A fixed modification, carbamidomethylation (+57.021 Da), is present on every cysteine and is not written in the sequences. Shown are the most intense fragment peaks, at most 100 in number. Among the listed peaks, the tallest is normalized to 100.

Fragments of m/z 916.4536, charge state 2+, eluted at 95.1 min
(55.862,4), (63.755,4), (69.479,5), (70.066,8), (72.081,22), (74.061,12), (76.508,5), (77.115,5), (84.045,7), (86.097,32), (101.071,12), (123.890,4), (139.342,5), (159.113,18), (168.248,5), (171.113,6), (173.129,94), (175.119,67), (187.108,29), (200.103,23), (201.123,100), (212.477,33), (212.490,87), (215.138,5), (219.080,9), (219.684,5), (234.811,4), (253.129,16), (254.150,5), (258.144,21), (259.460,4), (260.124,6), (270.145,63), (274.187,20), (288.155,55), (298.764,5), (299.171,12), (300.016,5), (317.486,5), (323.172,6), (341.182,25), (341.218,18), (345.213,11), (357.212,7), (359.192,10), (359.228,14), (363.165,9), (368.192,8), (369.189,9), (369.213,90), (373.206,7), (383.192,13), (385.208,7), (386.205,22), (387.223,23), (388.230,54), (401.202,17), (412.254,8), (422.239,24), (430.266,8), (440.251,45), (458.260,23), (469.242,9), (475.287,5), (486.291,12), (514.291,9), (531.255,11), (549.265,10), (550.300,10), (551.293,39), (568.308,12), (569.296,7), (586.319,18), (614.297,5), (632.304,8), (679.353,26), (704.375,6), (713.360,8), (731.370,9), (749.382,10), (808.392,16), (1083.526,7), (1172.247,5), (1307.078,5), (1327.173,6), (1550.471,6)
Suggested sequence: TVSVAQYFQEQYNVR (confidence 0.99)
Modified residues: none
Precursor error: +1.4 ppm
Intensity explained: 65%
Bond coverage: 12 of 14
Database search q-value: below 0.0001
From protein: Argonaute (CNAG_04609, J9VW13)
Species: Cryptococcus neoformans
Neutral mass: 1830.893 Da
Order not fixed by the main ion series: T1-V2, F8-Q9
Identified fragments: 201.123 [b2] | 173.129 [a2] | 369.213 [b4-H2O] | 175.119 [y1] | 270.145 [b3-H2O] | 288.155 [b3] | 388.230 [y3] | 440.251 [b5-H2O] | 551.293 [y4] | 187.108 [int. VS] | 679.353 [y5] | 200.103 [int. AQ] | 387.223 [b4] | 458.260 [b5] | 72.081 [imm. V] | 386.205 [int. SVAQ] | 258.144 [int. SVA] | 274.187 [y2] | 159.113 [int. VS-CO] | 586.319 [b6] | 808.392 [y6] | 359.228 [a4] | 568.308 [b6-H2O] | 101.071 [imm. Q] | 74.061 [a1] | 299.171 [int. VAQ] | 749.382 [b7] | 363.165 [int. AQY] | 731.370 [b7-H2O] | 430.266 [a5] | 357.212 [int. VSVA] | 569.296 [b6-NH3] | 84.045 [imm. E-H2O] | 1083.526 [y8] | 171.113 [int. VA]

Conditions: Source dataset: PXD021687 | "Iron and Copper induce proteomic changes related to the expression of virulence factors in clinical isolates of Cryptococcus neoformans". Material from Cryptococcus neoformans VNI was analysed. The study asks how combined iron and copper exposure changes the cytoplasmic proteome of two clinical isolates of Cryptococcus neoformans var. grubii VNI with high and low pathogenicity. Each isolate was grown in minimal medium with or without 50 µM iron plus 500 µM copper, in four biological replicates, and the conditions were compared by label-free quantitative proteomics. Experimental condition: strain: clinical isolate 2807 (VNI); material: cytoplasmic protein extract of yeast cells; medium: minimal medium. Digestion enzyme: trypsin. The experiment used Q Exactive HF as its mass spectrometer.